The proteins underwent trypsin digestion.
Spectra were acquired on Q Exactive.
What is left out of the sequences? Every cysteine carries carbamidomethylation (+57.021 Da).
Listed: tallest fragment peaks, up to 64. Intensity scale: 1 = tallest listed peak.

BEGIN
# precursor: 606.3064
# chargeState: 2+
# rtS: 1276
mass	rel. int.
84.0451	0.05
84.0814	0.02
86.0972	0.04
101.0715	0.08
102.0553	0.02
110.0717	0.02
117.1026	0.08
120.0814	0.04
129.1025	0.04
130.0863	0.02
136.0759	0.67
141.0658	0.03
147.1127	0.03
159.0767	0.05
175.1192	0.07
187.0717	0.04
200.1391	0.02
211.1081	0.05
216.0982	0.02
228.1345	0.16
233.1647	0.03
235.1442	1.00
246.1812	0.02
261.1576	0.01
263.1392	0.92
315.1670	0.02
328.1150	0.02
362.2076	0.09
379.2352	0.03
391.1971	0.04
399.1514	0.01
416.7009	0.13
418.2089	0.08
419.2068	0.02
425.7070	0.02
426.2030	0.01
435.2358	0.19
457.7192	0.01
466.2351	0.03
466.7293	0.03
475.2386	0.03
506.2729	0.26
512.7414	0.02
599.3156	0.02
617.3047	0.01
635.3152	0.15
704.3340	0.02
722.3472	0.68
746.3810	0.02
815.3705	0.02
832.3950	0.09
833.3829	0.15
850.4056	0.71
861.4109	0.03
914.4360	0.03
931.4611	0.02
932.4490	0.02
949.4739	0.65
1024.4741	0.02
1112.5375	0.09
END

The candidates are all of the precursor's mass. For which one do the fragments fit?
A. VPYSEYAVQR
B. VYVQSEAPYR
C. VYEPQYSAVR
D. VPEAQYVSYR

Answer: B

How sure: 0.99
Peak annotations: 175.1192 -> y1 +R, 435.2358 -> y3 +PY, 506.2729 -> y4 +A, 635.3152 -> y5 +E, 722.3472 -> y6 +S, 850.4056 -> y7 +Q, 425.7070 -> y7^2, 949.4739 -> y8 +V, 475.2386 -> y8^2, 1112.5375 -> y9 +Y, 263.1392 -> b2 +VY, 362.2076 -> b3 +V, 418.2089 -> y3-NH3, 617.3047 -> y5-H2O, 704.3340 -> y6-H2O, 832.3950 -> y7-H2O, 833.3829 -> y7-NH3, 416.7009 -> y7-H2O^2, 931.4611 -> y8-H2O, 932.4490 -> y8-NH3, 466.2351 -> y8-H2O^2, 466.7293 -> y8-NH3^2, 235.1442 -> a2, 200.1391 -> int. VQ-CO, 216.0982 -> int. QS, 228.1345 -> int. VQ, 315.1670 -> int. VQS, 391.1971 -> int. YVQ, 84.0451 -> immonium E-H2O, 101.0715 -> immonium Q, 102.0553 -> immonium E, 136.0759 -> immonium Y, 419.2068 -> y3-NH3 isotope, 426.2030 -> y7^2 isotope